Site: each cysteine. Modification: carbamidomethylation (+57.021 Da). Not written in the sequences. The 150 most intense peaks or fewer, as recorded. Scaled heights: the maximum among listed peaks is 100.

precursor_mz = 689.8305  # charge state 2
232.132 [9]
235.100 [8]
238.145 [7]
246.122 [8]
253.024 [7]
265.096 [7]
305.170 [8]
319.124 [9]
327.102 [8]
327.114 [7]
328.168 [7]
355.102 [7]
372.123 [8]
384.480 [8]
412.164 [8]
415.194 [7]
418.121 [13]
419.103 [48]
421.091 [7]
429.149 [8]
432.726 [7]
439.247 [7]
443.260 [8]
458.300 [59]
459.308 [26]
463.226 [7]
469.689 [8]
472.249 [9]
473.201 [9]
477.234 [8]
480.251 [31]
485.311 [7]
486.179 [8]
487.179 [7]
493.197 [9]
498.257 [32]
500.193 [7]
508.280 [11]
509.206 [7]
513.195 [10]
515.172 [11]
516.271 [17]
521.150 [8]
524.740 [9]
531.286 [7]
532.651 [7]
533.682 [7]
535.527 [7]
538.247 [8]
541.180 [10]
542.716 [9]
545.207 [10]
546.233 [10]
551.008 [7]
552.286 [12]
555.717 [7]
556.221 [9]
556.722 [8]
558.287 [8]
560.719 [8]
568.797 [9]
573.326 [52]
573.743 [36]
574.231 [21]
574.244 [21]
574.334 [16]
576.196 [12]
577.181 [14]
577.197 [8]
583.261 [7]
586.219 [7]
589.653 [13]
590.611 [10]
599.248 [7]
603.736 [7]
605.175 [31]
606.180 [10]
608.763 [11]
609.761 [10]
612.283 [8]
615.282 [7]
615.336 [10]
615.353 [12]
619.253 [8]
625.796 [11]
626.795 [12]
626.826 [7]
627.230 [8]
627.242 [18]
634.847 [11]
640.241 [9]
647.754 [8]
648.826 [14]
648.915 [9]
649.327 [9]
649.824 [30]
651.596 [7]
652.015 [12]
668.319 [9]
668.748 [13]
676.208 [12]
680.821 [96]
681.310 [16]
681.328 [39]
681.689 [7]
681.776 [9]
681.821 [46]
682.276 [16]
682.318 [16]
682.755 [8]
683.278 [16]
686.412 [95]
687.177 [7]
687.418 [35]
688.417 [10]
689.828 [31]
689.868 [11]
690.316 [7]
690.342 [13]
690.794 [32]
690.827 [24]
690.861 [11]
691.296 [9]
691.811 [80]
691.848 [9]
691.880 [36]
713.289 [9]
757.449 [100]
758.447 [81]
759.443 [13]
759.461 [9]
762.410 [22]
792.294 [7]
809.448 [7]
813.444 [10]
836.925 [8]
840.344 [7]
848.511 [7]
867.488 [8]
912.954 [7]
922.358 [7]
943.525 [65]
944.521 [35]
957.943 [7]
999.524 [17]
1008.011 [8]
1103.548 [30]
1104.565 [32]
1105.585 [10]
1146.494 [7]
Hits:
- QM[Oxidation]CWALDGLLR, 0.99
Error: -5.0 ppm | Matched intensity: 37% | Backbone bonds with an ion: 7 of 10 | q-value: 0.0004 | Residues the ladder does not order: G8-R11
Labelled peaks: 418.121 [b3-H2O], 419.103 [b3-NH3], 458.300 [y4], 552.286 [y9 2+], 573.326 [y5], 605.175 [b4-NH3], 606.180 [b4-NH3 13C], 625.796 [y10 2+], 676.208 [b5-NH3], 680.821 [precursor-H2O 2+], 681.310 [precursor-NH3 2+], 681.328 [precursor-H2O 2+ 13C], 686.412 [y6], 687.418 [y6 13C], 688.417 [y6 13C2], 689.828 [precursor 2+], 757.449 [y7], 758.447 [y7 13C], 759.443 [y7 13C2], 943.525 [y8], 944.521 [y8 13C], 1103.548 [y9]

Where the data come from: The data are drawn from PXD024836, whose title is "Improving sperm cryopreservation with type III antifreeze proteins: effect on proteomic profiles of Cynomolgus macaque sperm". Experimental condition: organism: Macaca fascicularis; material: sperm. Cleavage enzyme: trypsin. The instrument used was timsTOF Pro.